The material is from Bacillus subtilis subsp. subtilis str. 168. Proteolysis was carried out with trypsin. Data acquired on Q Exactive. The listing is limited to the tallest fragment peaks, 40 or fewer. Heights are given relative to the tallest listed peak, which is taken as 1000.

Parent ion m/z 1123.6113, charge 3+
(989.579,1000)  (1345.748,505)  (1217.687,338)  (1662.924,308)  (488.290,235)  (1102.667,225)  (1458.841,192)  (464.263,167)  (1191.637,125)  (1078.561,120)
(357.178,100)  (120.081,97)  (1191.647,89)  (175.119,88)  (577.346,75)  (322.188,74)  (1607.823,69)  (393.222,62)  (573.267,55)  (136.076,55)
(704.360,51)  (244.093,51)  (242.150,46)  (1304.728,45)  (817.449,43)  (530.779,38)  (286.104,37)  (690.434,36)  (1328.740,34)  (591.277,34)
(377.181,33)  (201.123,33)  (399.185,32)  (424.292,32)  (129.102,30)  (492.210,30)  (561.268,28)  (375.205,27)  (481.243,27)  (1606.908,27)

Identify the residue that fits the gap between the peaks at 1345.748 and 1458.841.
Gap 113.093: leucine or isoleucine (L/I), residue mass 113.084.

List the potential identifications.
KM(+15.99)VLPSGYSVLLSDTVGFIQDLPTTLIAAFR
Match confidence: firm
Close rivals: none in contention

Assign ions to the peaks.
immonium F at 120.08; immonium Y at 136.08; y1 at 175.12; LS internal at 201.12; IQ internal at 242.15; QD internal at 244.09; y2 at 322.19; IQD internal at 357.18; b3 at 375.21; y3 at 393.22; b4-CH4SO at 424.29; y4 at 464.26; b9-H2O²⁺ at 481.24; b4 at 488.29; PSGYS internal at 492.21; b10-H2O²⁺ at 530.78; y5 at 577.35; PSGYSV internal at 591.28; y6 at 690.43; y9 at 989.58; b10 at 1078.56; y10 at 1102.67; b11 at 1191.65; y11 at 1217.69; b12 at 1304.73; y12 at 1345.75; y13 at 1458.84; b15 at 1607.82; y15 at 1662.92

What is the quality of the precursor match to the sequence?
Computed m/z 1123.6107, giving +0.6 ppm error.